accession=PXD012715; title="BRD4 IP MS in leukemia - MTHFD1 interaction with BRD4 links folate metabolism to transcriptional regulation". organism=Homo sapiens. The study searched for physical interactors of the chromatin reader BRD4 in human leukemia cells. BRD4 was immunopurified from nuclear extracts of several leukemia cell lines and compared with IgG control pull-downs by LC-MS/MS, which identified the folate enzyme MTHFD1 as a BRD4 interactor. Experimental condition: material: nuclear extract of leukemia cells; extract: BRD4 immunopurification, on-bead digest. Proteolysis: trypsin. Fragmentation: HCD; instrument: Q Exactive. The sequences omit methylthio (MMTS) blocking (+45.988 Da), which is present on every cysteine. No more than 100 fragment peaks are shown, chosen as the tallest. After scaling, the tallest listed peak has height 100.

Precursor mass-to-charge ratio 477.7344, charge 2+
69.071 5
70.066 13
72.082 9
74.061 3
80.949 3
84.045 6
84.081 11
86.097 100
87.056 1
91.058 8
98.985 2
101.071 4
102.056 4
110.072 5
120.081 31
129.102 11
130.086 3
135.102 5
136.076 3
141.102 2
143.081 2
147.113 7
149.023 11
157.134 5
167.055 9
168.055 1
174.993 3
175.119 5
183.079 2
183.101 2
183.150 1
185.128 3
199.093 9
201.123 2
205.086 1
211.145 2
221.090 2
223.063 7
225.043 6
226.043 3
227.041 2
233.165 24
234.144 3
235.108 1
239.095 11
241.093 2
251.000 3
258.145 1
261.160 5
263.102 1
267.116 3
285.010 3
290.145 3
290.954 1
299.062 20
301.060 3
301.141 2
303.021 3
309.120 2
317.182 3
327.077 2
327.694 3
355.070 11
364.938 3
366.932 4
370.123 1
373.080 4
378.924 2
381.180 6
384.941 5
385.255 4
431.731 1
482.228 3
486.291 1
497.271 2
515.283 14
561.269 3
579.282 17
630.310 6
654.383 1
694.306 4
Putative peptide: IFDPTM[+15.9949]SK
Posterior probability: 0.90
Mods: oxidation on M6 | Molecular formula: C42H67N9O14S | Precursor error: +1.5 ppm | Protein: Eukaryotic translation initiation factor 2 subunit 2 (EIF2S2, P20042) | Organism: Homo sapiens | Peptide ends: one end was not made by the enzyme | Order not shown by the fragments: I1-F2
Identified fragments:
147.11: y1
234.14: y2
381.18: y3
482.23: y4
579.28: y5
290.15: y5²⁺
694.31: y6
261.16: b2
129.10: y1-H2O
130.09: y1-NH3
317.18: y3-CH4SO
515.28: y5-CH4SO
561.27: y5-H2O
258.15: y5-CH4SO²⁺
630.31: y6-CH4SO
233.17: a2
235.11: internal-FD-CO
263.10: internal-FD
70.07: imm(P)
74.06: imm(T)
84.08: imm(K-NH3)
86.10: imm(L/I)
120.08: imm(F)